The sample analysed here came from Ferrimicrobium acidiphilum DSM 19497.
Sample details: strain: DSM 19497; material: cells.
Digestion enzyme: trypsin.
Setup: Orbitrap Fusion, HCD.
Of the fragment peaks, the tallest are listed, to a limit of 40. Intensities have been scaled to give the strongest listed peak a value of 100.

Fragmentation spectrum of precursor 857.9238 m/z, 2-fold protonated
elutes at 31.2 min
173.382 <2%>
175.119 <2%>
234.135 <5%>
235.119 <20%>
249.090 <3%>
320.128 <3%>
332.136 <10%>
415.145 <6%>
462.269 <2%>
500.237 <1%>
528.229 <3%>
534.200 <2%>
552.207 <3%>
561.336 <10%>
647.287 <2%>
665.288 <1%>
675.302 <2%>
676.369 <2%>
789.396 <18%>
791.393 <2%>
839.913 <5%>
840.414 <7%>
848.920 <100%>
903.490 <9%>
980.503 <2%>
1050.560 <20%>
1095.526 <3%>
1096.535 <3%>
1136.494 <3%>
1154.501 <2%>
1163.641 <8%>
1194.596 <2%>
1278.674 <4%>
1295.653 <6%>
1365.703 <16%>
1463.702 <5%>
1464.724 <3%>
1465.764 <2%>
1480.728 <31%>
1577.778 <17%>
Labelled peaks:
175.119 y1
235.119 b2
332.136 b3-H2O
415.145 int PDSD
462.269 y4
528.229 int PDSDI
534.200 b5-H2O
552.207 b5
561.336 y5
647.287 b6-H2O
665.288 b6
675.302 int PDSDIF
676.369 y6
789.396 y14 2+
848.920 precursor-H2O 2+
903.490 y8
1050.560 y9
1136.494 b10-H2O
1154.501 b10
1163.641 y10
1278.674 y11
1365.703 y12
1463.702 y13-NH3
1480.728 y13
1577.778 y14
Possible identities:
  HPDSDIFLNDVTVSR [confident, 99%]
Mods: none; Theoretical neutral mass: 1713.8322 Da; Share of listed intensity explained: 86%; Bonds covered: 11 of 14; Precursor neutral mass: 1713.833 Da